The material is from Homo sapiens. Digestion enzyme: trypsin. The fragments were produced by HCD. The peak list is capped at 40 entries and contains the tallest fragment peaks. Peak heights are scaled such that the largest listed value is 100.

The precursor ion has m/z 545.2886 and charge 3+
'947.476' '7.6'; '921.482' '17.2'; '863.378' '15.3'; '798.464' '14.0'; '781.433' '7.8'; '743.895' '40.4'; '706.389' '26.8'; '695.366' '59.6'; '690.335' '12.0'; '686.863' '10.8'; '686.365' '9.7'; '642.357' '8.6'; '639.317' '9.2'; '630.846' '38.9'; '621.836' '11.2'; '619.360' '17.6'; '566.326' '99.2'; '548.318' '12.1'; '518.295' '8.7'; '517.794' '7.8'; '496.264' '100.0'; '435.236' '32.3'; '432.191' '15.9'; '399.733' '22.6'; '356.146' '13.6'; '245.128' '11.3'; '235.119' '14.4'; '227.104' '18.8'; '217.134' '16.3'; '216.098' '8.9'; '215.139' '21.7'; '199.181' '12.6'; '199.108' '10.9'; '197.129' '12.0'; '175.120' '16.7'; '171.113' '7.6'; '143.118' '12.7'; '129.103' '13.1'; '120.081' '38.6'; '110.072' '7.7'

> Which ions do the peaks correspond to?
m/z 175.120: y_1
m/z 798.464: y_6
m/z 399.733: y_6^2+
m/z 517.794: y_8^2+
m/z 566.326: y_9^2+
m/z 630.846: y_10^2+
m/z 695.366: y_11^2+
m/z 743.895: y_12^2+
m/z 496.264: y_12^3+
m/z 245.128: b_2
m/z 781.433: y_6-NH3
m/z 621.836: y_10-H2O^2+
m/z 686.365: y_11-H2O^2+
m/z 686.863: y_11-NH3^2+
m/z 217.134: a_2
m/z 197.129: int(VP)
m/z 199.108: int(PE-CO)
m/z 227.104: int(PE)
m/z 235.119: int(PH)
m/z 356.146: int(PEE)
m/z 110.072: immonium H
m/z 120.081: immonium F
m/z 518.295: y_8^2+ M+1

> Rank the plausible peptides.
FPEEPHVPLEQRR [99%]